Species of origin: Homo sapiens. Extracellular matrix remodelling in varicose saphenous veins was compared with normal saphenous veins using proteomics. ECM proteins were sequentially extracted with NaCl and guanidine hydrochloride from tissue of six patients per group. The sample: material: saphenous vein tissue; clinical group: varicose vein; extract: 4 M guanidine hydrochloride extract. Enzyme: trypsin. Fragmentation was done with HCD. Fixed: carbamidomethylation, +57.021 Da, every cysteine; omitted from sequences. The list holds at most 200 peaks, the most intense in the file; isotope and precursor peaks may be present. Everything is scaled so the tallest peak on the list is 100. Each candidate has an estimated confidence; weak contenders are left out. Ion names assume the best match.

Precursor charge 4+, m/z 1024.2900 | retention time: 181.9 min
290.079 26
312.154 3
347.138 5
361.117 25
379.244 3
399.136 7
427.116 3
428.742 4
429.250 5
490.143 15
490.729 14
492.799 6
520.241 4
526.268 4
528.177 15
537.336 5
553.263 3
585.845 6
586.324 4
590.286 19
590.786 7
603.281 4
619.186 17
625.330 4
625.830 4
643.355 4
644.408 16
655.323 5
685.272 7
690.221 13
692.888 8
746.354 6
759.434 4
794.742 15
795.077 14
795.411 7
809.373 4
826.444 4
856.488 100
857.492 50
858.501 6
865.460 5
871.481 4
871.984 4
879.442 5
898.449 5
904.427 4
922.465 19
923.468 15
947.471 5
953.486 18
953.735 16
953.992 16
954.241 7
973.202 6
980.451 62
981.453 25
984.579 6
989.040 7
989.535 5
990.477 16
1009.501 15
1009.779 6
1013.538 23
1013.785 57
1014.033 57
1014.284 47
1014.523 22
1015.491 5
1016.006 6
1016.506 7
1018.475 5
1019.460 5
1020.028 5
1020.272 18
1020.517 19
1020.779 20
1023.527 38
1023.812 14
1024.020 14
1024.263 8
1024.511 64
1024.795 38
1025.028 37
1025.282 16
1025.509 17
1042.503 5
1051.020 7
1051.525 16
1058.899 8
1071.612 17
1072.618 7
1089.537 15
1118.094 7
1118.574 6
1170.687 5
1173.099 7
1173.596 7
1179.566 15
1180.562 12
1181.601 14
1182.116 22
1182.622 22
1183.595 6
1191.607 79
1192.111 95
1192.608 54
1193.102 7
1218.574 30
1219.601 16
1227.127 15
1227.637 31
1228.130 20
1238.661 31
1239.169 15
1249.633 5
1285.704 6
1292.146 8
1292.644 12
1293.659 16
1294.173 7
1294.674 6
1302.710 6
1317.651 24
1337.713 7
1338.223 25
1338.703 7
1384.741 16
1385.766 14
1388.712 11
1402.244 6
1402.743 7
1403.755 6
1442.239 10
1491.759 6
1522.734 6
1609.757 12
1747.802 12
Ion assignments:
y6: 644.408
y7: 759.434
y8: 856.488
y8^2: 428.742
y9: 984.579
y9^2: 492.799
y10: 1071.612
y11: 1170.687
y11^2: 585.845
y12: 1285.704
y12^2: 643.355
y12^3: 429.250
y13^2: 692.888
y18^2: 989.040
y21^2: 1181.601
y24^2: 1337.713
b6: 809.373
b7: 922.465
b9: 1179.566
b9^2: 590.286
b12: 1491.759
y21-NH3^2: 1173.099
y23-NH3^2: 1293.659
b17-NH3^2: 1051.020
prec-NH3^4: 1020.028
b9^2 isotope: 590.786
y8 isotope: 857.492
y8 2nd isotope: 858.501
b7 isotope: 923.468
y18^2 isotope: 989.535
prec-NH3^4 isotope: 1020.272
prec-NH3^4 2nd isotope: 1020.517
b17-NH3^2 isotope: 1051.525
y10 isotope: 1072.618
y21-NH3^2 isotope: 1173.596
b9 isotope: 1180.562
Matches:
1. (carb)-KLHEEEIQELQAQIQEQHVQIDVDVSKPDLTAALR, 85%
Error: +5.6 ppm
Cleavages seen: 15 of 34
Species: Homo sapiens
Observed mass: 4093.131 Da
Residues the ladder does not order: K1-E6, Q8-E9, L10-Q11, Q13-I14, Q15-Q17, H18-D22, L30-R35